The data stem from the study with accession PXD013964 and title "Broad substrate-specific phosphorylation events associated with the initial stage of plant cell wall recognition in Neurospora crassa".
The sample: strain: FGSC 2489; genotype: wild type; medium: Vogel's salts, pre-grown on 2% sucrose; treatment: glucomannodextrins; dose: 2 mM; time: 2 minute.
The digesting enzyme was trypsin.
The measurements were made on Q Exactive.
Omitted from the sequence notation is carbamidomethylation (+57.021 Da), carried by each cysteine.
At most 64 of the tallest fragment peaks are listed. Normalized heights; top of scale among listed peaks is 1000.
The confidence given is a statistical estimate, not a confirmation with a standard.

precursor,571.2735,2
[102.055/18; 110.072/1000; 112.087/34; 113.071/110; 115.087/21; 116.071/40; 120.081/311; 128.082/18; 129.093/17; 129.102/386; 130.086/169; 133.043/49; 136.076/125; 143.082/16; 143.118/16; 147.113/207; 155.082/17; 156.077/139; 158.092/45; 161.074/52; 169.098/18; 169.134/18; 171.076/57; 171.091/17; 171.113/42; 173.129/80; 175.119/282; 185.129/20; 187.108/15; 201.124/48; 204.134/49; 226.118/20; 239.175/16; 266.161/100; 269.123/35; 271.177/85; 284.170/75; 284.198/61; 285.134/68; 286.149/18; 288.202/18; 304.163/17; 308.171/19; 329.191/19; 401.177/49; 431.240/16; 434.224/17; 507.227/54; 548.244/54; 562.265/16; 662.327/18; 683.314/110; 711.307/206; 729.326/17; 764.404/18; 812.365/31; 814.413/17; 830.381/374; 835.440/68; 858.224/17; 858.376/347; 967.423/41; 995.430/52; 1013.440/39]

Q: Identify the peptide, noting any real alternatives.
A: ERDFYFHK
Chance of being right: 0.98
Not ruled out: none in contention

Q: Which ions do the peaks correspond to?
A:
ion	m/z
a1	102.055
imm. H	110.072
imm. R-17	112.087
imm. F	120.081
y1-18	129.102
y1-17	130.086
imm. Y	136.076
y1	147.113
y2-18	266.161
b2-17	269.123
y2	284.170
int. FH	285.134
b2	286.149
b3	401.177
y3	431.240
b4	548.244
prec-18^2	562.265
a5	683.314
b5	711.307
a6	830.381
b6	858.376
b7	995.430

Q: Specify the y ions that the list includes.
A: y1, y2 and y3.

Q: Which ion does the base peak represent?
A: m/z: 110.072 | Ion: imm. H | Description: the immonium ion of histidine